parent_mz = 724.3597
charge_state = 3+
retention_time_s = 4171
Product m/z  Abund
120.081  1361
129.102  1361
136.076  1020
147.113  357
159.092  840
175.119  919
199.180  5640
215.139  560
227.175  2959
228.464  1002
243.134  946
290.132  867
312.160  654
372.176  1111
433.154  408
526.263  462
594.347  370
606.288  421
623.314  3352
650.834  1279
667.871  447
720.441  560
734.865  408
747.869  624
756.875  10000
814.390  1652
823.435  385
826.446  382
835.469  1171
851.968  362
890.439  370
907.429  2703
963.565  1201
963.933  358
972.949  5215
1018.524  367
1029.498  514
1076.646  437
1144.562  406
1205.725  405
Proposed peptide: LIMWDPDRYGTTVPYTSR (0.99)
Modifications: none; Elemental formula: C98H147N25O29S; Precursor mass error: +2.6 ppm; Bond coverage: 11 of 17; Species: Homo sapiens; Measured neutral mass: 2170.057 Da
Ion assignments: y1 at 175.119, y4 at 526.263, y5 at 623.314, y5^2 at 312.160, y7 at 823.435, y10 at 1144.562, y11^2 at 650.834, y13^2 at 756.875, y14^2 at 814.390, y15^2 at 907.429, y16^2 at 972.949, y17^2 at 1029.498, b2 at 227.175, y5-NH3 at 606.288, y13-H2O^2 at 747.869, a2 at 199.180, internal MWD at 433.154, imm(Y) at 136.076, imm(W) at 159.092

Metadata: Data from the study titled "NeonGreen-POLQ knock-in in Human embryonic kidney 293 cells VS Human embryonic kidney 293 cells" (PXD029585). The sample material stems from Homo sapiens. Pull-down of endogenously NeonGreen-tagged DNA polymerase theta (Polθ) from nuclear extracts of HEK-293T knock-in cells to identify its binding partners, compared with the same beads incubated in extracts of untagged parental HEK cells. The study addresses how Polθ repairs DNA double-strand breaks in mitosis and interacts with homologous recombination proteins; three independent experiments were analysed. Conditions of this sample: strain: HEK-293T; material: nuclear extract; extract: mNeonGreen-Trap immunoprecipitation. Proteins were digested with trypsin. Spectra from Orbitrap Exploris 480, fragmentation method HCD.